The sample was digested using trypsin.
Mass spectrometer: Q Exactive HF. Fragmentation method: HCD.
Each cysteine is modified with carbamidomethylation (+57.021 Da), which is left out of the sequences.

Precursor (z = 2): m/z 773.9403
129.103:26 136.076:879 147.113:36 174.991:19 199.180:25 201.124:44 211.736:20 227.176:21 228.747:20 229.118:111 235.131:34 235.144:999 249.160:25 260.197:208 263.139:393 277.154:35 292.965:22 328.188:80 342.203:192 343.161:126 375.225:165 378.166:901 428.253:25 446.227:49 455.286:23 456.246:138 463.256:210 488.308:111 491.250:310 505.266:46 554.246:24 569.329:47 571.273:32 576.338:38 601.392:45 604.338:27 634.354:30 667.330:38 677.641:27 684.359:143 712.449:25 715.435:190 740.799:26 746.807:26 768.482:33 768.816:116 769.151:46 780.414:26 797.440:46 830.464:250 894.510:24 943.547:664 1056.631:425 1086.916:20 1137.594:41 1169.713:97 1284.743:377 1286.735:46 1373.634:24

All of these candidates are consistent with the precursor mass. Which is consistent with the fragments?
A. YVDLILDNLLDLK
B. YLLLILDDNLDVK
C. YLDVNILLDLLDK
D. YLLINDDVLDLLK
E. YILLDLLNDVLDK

YVDLILDNLLDLK, candidate A. A count of matched b and y ions gives 15 for A, 2 for B, 6 for C, 5 for D and 3 for E.

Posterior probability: 99%
Interpreted peaks: 235.144 is a2, 378.166 is b3, 136.076 is immonium Y, 943.547 is y8, 1056.631 is y9, 263.139 is b2, 1284.743 is y11, 491.250 is b4, 830.464 is y7, 463.256 is a4, 260.197 is y2, 342.203 is DLI internal, 715.435 is y6, 375.225 is y3, 456.246 is ILDN internal, 343.161 is LDN internal, 229.118 is DL internal, 488.308 is y4, 1169.713 is y10, 328.188 is VDL internal, 601.392 is y5, 201.124 is DL-28 internal, 576.338 is a5, 147.113 is y1, 604.338 is b5, 129.103 is y1-18, 199.180 is LI-28 internal, 455.286 is DLIL internal, 227.176 is LI internal